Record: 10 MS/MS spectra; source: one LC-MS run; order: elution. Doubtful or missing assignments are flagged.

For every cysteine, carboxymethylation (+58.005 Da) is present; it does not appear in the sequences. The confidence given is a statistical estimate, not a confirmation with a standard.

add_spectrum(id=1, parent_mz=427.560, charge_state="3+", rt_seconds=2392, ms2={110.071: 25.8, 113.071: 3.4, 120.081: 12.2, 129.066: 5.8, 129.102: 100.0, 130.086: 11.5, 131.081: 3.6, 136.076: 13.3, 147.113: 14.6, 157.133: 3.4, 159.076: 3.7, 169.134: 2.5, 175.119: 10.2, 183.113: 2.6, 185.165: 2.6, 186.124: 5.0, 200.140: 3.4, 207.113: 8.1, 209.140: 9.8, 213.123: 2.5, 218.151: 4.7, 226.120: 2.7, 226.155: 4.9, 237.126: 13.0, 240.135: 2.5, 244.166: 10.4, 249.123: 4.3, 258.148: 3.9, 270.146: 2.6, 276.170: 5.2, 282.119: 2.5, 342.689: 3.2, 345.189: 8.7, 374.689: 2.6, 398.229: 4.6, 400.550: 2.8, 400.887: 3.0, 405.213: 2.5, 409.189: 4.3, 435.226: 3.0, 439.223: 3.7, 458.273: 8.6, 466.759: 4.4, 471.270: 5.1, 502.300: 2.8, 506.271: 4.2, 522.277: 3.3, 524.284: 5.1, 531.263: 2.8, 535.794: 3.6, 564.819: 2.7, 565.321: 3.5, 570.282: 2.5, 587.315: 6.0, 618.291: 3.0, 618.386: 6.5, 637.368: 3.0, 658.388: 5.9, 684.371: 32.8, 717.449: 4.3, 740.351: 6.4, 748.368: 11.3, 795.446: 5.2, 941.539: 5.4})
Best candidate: KEFKPEISM(+15.99)R, probable
Molecular formula: C56H93N15O17S
Assignments: 120.081 is F immonium, 175.119 is y1, 240.135 is b2-H2O, 258.148 is b2, 342.689 is y6-CH4SO++, 345.189 is y3-CH4SO, 374.689 is y6++, 405.213 is b3, 409.189 is y3, 458.273 is y4-CH4SO, 471.270 is b8-H2O++, 522.277 is y4, 587.315 is y5-CH4SO, 684.371 is y6-CH4SO, 748.368 is y6

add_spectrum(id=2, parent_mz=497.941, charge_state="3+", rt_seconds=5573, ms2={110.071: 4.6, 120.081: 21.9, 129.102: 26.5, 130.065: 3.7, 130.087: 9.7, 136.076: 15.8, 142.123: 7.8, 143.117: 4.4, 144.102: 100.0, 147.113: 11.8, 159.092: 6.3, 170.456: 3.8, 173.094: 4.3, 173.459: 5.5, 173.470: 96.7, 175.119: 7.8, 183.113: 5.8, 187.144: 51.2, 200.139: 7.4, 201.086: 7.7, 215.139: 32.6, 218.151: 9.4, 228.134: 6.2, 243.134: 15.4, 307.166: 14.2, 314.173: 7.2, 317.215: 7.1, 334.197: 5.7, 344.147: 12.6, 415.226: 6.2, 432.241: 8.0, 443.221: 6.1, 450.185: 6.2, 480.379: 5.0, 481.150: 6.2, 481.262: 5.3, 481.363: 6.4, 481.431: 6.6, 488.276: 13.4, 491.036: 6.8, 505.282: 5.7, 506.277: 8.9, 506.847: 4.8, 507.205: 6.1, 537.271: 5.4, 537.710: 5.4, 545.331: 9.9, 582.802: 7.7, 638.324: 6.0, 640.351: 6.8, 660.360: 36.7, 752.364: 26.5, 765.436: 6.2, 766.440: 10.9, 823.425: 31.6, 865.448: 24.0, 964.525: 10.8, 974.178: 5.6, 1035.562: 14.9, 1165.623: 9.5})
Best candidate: ITLEAVLNTTCKK, confident
Molecular formula: C64H114N16O22S
Assignments: 129.102 is y1-H2O, 130.087 is y1-NH3, 147.113 is y1, 187.144 is a2, 215.139 is b2, 314.173 is internal LEA, 537.271 is y4, 582.802 is y10++, 638.324 is y5, 752.364 is y6, 865.448 is y7, 964.525 is y8, 1035.562 is y9

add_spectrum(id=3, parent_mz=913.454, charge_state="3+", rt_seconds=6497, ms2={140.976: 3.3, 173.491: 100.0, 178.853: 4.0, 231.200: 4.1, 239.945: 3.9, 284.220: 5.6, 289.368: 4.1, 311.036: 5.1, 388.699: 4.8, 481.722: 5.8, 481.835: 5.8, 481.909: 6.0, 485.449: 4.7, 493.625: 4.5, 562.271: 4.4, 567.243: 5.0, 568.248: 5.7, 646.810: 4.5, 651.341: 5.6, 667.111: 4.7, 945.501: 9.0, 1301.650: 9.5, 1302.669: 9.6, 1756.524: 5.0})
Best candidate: (-17.03)-QEGPATQVDSAVGTLPATSPQSTSVQAK, possible
Assignments: 567.243 is b6, 651.341 is y13++, 945.501 is y9, 1301.650 is y13

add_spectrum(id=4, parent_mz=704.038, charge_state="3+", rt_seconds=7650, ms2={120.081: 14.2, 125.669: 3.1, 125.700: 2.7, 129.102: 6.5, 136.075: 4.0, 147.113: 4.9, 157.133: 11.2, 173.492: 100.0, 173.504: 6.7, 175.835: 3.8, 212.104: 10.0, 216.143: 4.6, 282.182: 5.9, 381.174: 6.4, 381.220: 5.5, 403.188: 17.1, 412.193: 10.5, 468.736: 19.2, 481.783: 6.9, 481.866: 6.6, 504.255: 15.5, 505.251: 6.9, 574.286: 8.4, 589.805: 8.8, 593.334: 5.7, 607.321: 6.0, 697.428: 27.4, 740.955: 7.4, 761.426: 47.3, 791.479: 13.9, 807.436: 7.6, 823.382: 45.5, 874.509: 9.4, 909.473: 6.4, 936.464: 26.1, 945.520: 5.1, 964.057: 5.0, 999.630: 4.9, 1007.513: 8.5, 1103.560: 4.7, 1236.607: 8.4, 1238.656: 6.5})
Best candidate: RYAICSALAASALPALVM(+15.99)SK, probable
Molecular formula: C92H156N24O28S2
Assignments: 129.102 is y1-H2O, 136.075 is Y immonium, 147.113 is y1, 282.182 is internal ALP, 381.220 is y7++, 403.188 is b7-H2O++, 412.193 is b7++, 468.736 is b8++, 504.255 is b9++, 574.286 is b11-H2O++, 593.334 is y5, 697.428 is y7-CH4SO, 761.426 is y7, 823.382 is b7, 874.509 is y8, 936.464 is b8, 1236.607 is b12

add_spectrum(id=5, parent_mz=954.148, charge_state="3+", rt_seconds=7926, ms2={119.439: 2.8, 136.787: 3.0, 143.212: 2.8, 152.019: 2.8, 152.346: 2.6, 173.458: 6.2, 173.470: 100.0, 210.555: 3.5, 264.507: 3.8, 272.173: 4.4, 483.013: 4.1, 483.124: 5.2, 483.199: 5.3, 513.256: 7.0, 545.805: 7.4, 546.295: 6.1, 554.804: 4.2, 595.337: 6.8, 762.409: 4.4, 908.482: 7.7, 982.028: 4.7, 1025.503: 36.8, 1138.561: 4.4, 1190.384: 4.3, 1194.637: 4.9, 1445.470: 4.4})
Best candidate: VPAAGAVAAAEVTVEDAEALPAAAGEQEPR, possible
Assignments: 272.173 is y2, 513.256 is y10++, 908.482 is b11, 1025.503 is y10

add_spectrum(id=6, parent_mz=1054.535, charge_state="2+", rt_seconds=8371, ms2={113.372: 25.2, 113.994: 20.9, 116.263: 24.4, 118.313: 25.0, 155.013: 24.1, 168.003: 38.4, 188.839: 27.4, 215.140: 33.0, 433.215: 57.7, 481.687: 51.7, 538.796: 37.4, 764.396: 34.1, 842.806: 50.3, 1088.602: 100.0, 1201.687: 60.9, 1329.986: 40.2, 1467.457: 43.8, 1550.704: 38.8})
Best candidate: TALM(+15.99)LACEIGSSNAVEALIK, possible
Assignments: 433.215 is b4, 1088.602 is y11, 1201.687 is y12

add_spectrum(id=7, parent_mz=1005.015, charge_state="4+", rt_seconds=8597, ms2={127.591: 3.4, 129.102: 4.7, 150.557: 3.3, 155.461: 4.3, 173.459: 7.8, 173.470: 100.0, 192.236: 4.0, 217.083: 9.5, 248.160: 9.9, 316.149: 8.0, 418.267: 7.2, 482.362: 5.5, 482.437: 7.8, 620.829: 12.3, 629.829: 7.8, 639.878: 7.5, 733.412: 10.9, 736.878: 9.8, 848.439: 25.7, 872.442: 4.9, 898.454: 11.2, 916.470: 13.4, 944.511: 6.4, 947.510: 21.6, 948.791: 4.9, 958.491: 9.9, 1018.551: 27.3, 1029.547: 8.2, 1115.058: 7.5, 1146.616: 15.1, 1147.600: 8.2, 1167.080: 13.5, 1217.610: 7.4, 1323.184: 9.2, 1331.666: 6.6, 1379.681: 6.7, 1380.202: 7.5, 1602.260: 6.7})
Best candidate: SEEIKDTILQTVDLVSQETGEKEANIQAVDSEVGLTK, probable
Molecular formula: C170H286N44O67
Assignments: 129.102 is y1-H2O, 217.083 is b2, 248.160 is y2, 316.149 is internal TVD, 418.267 is y4, 620.829 is b11-H2O++, 629.829 is b11++, 733.412 is y7, 736.878 is b13++, 848.439 is y8, 898.454 is b8-H2O, 916.470 is b8, 947.510 is y9, 1018.551 is y10, 1029.547 is b9, 1115.058 is y21-NH3++, 1146.616 is y11, 1167.080 is y22++, 1379.681 is b25++, 1380.202 is y26++

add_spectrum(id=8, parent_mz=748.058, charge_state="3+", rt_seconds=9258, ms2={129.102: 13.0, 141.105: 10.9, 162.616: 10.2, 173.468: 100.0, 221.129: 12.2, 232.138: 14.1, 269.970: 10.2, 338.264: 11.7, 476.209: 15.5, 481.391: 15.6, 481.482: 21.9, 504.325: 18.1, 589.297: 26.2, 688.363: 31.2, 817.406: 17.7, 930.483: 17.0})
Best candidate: NANELSVLKDEVLEVLEDGR, probable
Molecular formula: C95H160N26O36
Assignments: 232.138 is y2, 476.209 is y4, 589.297 is y5, 688.363 is y6, 817.406 is y7, 930.483 is y8

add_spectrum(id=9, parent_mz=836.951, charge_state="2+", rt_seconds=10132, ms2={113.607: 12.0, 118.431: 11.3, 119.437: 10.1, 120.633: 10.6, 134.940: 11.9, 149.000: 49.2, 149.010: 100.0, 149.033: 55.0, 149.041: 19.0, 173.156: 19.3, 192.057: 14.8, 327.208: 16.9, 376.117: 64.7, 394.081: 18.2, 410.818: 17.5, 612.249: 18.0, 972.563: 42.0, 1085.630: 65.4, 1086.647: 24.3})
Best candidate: CVDLVIQELINTVR, possible
Assignments: 376.117 is b3, 972.563 is y8, 1085.630 is y9

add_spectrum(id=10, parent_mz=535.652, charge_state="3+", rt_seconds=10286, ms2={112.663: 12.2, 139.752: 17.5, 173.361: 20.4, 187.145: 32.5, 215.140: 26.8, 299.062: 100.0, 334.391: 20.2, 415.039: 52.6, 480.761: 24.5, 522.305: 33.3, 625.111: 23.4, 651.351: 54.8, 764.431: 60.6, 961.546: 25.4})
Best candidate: TLAFLVPVLEALYR, probable
Molecular formula: C78H125N17O19
Assignments: 187.145 is a2, 215.140 is b2, 522.305 is y4, 651.351 is y5, 764.431 is y6

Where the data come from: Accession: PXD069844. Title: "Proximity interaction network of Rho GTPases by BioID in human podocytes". Taxonomy: Homo sapiens. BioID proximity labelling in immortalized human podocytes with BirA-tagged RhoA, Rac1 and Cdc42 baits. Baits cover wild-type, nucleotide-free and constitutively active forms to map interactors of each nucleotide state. Sample details: material: immortalized podocytes, streptavidin pulldown. The sample was digested using trypsin. Spectra were acquired on Orbitrap Fusion.